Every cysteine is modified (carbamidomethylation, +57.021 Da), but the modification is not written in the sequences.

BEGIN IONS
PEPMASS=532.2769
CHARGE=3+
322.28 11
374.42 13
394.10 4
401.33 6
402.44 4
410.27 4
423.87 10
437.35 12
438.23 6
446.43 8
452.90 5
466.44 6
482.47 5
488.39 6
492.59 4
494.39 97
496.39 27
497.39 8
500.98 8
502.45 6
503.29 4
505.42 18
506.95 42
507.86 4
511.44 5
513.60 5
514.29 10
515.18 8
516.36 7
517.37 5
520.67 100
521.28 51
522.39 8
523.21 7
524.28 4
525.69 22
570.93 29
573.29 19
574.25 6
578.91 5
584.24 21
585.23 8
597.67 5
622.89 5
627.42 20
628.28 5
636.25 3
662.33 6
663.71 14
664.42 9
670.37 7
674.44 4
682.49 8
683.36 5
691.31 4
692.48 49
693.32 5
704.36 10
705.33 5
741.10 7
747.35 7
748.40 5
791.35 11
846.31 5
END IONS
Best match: NPGWVHLSMGDLLR, very strong
PTMs: none; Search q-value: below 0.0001; Neutral mass: 1593.809 Da
Fragment assignments: 494.39 is y13(3+); 521.28 is y9(2+); 692.48 is y12(2+); 570.93 is y10(2+); 573.29 is y5; 663.71 is y11(2+); 791.35 is y7; 704.36 is y6; 401.33 is y3; 574.25 is y5 iso1; 705.33 is y6 iso1; 691.31 is b6

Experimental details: Biological source: Magallana gigas. Experimental condition: material: gill mitochondria; extract: phosphoprotein-enriched mitochondrial proteins. Protease: trypsin. Fragment m/z values are accurate only to about 0.5.